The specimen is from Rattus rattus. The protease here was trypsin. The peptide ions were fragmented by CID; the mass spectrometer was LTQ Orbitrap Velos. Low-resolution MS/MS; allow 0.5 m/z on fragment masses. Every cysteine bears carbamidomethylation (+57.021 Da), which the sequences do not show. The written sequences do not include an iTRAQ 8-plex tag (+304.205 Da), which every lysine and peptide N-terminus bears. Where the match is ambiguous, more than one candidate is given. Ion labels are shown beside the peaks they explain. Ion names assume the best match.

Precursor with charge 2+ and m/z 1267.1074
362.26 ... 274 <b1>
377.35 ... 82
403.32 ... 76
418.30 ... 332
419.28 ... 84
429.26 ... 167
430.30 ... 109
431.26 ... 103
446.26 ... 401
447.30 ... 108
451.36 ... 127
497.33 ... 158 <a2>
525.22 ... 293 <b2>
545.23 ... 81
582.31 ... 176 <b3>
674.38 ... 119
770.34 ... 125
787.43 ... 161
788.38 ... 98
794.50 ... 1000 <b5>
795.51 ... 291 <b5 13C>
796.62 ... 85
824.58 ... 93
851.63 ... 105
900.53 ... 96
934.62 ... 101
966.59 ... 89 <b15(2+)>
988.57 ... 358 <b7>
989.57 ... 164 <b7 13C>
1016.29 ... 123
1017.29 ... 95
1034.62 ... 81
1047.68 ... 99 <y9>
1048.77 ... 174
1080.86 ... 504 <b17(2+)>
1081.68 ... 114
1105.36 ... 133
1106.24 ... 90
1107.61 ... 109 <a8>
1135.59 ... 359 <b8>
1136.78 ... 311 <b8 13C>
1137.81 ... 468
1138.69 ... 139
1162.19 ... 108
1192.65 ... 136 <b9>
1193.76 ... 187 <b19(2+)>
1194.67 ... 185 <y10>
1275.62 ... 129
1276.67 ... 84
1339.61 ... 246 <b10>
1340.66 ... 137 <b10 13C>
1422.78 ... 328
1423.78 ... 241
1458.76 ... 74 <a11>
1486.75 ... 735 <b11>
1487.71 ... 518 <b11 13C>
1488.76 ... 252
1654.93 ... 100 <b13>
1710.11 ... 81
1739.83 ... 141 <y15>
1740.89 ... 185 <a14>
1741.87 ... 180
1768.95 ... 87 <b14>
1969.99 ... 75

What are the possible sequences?
GYGPDGHFGM(+15.99)FPANYVELIE (secure)

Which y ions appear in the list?
y9, y10 and y15.

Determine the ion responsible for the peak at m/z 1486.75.
m/z 1486.75 represents b11, namely the first 11 residues (GYGPDGHFGMF), charge 1+.

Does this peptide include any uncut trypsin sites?
It has none.